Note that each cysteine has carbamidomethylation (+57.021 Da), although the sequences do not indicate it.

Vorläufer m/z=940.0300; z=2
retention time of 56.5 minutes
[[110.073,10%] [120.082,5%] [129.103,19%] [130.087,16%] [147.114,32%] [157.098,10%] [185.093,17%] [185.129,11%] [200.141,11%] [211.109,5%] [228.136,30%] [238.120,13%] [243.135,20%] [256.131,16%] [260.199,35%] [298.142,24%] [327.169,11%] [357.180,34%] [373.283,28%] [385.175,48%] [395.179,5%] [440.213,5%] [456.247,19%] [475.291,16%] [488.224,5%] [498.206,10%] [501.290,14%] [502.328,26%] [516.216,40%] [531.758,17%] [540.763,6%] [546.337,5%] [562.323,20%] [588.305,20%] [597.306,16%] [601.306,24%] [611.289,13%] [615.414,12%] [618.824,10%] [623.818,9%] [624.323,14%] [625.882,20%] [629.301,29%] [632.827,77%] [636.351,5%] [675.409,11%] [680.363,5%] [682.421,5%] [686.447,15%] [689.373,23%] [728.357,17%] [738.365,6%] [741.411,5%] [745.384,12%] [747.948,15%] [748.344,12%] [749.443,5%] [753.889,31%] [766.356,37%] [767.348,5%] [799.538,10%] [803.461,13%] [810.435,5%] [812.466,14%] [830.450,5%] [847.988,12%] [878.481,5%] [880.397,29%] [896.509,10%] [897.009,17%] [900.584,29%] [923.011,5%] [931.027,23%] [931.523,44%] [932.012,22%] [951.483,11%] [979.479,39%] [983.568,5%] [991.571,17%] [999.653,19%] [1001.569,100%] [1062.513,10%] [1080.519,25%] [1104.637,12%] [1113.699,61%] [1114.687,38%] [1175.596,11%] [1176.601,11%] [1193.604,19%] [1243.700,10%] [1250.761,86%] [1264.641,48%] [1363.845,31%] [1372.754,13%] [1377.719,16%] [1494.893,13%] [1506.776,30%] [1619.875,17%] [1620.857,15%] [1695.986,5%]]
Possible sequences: {"SPAEMLHNVTLALELLK": 0.99}
Modified residues: none
Chemical formula: C84H143N21O25S
Calculated mass: 1878.0285 Da
Error: +9.0 ppm
Explained intensity: 78%
Backbone bonds with an ion: 16 of 16
Measured neutral mass: 1878.045 Da
Fragment annotation: imm(H) = 110.073 | y1-H2O = 129.103 | y1-NH3 = 130.087 | y1 = 147.114 | a2 = 157.098 | b2 = 185.093 | internal LA = 185.129 | a3 = 228.136 | b3-H2O = 238.120 | internal LE = 243.135 | b3 = 256.131 | y2 = 260.199 | internal PAE = 298.142 | a4 = 357.180 | y3 = 373.283 | b4 = 385.175 | a5 = 488.224 | b5-H2O = 498.206 | y4 = 502.328 | b5 = 516.216 | b10-H2O++ = 531.758 | b10++ = 540.763 | b11-H2O++ = 588.305 | b11++ = 597.306 | a6 = 601.306 | b6-H2O = 611.289 | y5 = 615.414 | b12-H2O++ = 623.818 | b12-NH3++ = 624.323 | y11++ = 625.882 | b6 = 629.301 | b12++ = 632.827 | b13-H2O++ = 680.363 | y12++ = 682.421 | y6 = 686.447 | b13++ = 689.373 | a7 = 738.365 | b14-NH3++ = 745.384 | y13++ = 747.948 | b7-H2O = 748.344 | b14++ = 753.889 | b7 = 766.356 | y7 = 799.538 | y14-H2O++ = 803.461 | b15++ = 810.435 | y14++ = 812.466 | y15++ = 847.988 | b8 = 880.397 | y16++ = 896.509 | y16++ 13C = 897.009 | y8 = 900.584 | precursor-H2O++ = 931.027 | precursor-NH3++ = 931.523 | a9 = 951.483 | b9 = 979.479 | y9 = 999.653 | b10-H2O = 1062.513 | b10 = 1080.519 | y10 = 1113.699 | b11-H2O = 1175.596 | b11-NH3 = 1176.601 | b11 = 1193.604 | y11 = 1250.761 | b12 = 1264.641 | y12 = 1363.845 | b13 = 1377.719 | y13 = 1494.893 | b14 = 1506.776 | b15 = 1619.875

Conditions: The sample analysed here came from Homo sapiens. Fragmentation | HCD.